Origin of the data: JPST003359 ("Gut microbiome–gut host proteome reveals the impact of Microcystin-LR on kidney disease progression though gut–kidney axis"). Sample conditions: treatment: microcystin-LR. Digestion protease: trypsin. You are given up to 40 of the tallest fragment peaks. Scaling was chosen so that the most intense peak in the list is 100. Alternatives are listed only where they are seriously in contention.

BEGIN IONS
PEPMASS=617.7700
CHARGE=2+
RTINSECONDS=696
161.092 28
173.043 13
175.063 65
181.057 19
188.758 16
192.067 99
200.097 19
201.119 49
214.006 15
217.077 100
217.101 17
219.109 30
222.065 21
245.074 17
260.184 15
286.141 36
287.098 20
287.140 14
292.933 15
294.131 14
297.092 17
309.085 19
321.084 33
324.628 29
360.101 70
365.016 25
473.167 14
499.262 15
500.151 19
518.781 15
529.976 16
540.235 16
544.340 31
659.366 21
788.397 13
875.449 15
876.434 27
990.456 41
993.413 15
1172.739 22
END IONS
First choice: DEDSEDNGIIK [99%]
Molecular formula: C49H79N13O24; Calculated monoisotopic mass: 1233.5361 Da; Precursor error: -8.6 ppm; Matched intensity: 30%; Observed mass: 1233.525 Da; Order not shown by the fragments: D1-E2, N7-K11
What each peak is: y5 = 544.340, y6 = 659.366, y7 = 788.397, y8 = 875.449, y9 = 990.456, b2 = 245.074, b3 = 360.101, a2 = 217.077, int DNG = 287.098